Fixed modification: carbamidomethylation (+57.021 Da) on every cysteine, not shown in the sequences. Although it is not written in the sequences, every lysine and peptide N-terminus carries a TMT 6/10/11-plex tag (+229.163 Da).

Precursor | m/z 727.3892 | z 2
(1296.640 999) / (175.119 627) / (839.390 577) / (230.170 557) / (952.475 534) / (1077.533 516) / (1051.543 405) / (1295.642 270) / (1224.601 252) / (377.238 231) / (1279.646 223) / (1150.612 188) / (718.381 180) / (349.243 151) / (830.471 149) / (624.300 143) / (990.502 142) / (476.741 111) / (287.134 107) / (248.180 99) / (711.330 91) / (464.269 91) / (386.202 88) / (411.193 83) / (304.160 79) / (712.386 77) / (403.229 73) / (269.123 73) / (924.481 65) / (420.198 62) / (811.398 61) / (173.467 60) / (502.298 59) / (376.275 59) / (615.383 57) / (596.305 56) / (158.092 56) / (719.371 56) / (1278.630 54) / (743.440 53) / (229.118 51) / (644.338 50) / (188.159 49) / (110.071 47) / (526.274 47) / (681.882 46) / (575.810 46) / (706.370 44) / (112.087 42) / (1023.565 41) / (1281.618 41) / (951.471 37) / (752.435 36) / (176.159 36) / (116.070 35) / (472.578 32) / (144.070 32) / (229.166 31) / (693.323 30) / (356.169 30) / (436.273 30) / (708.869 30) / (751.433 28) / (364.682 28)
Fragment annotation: 112.087 -> imm. R-NH3; 158.092 -> y1-NH3; 175.119 -> y1; 229.118 -> internal-VE; 230.170 -> intact tag; 287.134 -> y2-NH3; 304.160 -> y2; 349.243 -> a1; 377.238 -> b1; 386.202 -> y3-NH3; 403.229 -> y3; 436.273 -> a2; 464.269 -> b2; 502.298 -> y4; 596.305 -> a3; 615.383 -> y5; 624.300 -> b3; 693.323 -> b4-H2O; 711.330 -> b4; 718.381 -> precursor-H2O²⁺; 743.440 -> y6; 811.398 -> a5; 830.471 -> y7; 839.390 -> b5; 924.481 -> a6; 952.475 -> b6; 990.502 -> y8; 1051.543 -> b7; 1077.533 -> y9; 1150.612 -> b8; 1279.646 -> b9
First choice: FSCSQLVVER
P(correct): 0.90
Close rivals: none in contention
Calculated mass: 1452.7598 Da | Error: +2.8 ppm | Explained intensity: 65% | Bond coverage: 9 of 9 | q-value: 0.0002 | Organism: Chaetomium thermophilum | Precursor neutral mass: 1452.764 Da

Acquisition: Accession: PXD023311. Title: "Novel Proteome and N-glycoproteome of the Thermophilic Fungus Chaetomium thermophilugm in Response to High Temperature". Organism(s): Thermochaetoides thermophila. Experimental condition: strain: CGMCC 3.17990; material: mycelium; medium: CCM medium; time: 3 days growth; temperature: 30, 50 and 55 °C mixed in one TMT set; fraction: 10. Cleavage enzyme: trypsin. Run on Q Exactive Plus, fragmented with HCD.